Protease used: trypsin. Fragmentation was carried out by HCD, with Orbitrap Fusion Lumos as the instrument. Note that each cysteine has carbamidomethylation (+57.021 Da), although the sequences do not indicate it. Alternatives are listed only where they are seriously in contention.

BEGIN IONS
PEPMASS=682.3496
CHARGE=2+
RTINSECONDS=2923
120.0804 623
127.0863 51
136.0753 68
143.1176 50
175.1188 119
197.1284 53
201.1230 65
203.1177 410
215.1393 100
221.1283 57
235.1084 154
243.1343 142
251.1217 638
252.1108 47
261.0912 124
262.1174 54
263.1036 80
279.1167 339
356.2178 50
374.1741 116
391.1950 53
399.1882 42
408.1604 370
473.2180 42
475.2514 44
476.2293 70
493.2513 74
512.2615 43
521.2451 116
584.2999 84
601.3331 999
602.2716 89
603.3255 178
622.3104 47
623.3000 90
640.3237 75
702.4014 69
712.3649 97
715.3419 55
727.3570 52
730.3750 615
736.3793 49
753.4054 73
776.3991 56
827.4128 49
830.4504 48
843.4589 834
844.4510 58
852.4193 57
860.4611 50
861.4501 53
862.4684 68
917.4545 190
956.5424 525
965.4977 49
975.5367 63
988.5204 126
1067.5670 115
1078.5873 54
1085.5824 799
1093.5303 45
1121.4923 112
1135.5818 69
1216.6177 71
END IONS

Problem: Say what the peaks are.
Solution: F immonium at 120.0804, y1 at 175.1188, internal LS at 201.1230, internal EL-28 at 215.1393, internal EL at 243.1343, a2 at 251.1217, internal ME at 261.0912, b2 at 279.1167, internal ELL at 356.2178, internal MEL at 374.1741, y3 at 391.1950, b3 at 408.1604, a4 at 493.2513, b4 at 521.2451, y5-17 at 584.2999, y5 at 601.3331, y6-18 at 712.3649, y6 at 730.3750, y7 at 843.4589, y8 at 956.5424, y9-18 at 1067.5670, y9 at 1085.5824, y10 at 1216.6177

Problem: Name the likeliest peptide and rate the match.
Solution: FMELLEPLSER (near certain, 99%)

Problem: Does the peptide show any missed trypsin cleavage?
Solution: No missed sites.